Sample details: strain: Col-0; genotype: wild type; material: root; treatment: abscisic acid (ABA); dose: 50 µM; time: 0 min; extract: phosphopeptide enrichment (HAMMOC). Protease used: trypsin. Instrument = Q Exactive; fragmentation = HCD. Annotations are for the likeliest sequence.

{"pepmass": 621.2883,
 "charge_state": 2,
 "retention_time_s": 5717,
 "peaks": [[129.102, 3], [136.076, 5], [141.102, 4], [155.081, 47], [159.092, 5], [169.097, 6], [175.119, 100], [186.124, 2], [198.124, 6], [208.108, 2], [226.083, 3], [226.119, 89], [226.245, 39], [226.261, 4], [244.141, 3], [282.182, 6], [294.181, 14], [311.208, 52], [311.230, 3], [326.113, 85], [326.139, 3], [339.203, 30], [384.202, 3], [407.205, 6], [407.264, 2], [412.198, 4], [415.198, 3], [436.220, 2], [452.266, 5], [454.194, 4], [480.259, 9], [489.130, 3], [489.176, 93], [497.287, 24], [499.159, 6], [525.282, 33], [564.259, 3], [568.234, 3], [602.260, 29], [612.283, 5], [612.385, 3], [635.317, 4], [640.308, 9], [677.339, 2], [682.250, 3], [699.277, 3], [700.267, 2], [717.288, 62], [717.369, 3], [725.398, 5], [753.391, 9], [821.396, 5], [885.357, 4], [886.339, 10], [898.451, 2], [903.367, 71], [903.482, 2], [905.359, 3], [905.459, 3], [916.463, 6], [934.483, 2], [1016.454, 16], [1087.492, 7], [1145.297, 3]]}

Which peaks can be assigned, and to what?
175.119 → y1
489.176 → y3
226.119 → b3
326.113 → y2
903.367 → y6
717.288 → y5
311.208 → a4
155.081 → b2
525.282 → b5
339.203 → b4
602.260 → y4
497.287 → a5
1016.454 → y7
886.339 → y6-NH3
753.391 → b7
640.308 → b6
1087.492 → y8
916.463 → b8
169.097 → int. PA
198.124 → a3
282.182 → int. PAL
136.076 → Y immonium
612.283 → precursor-H2O++
159.092 → W immonium
725.398 → a7
141.102 → int. PA-CO
885.357 → y6-H2O
415.198 → int. LWD
699.277 → y5-H2O
700.267 → y5-NH3
898.451 → b8-H2O
208.108 → b3-H2O

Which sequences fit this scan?
* GPALWDIYC(triox)R (prob. 90%)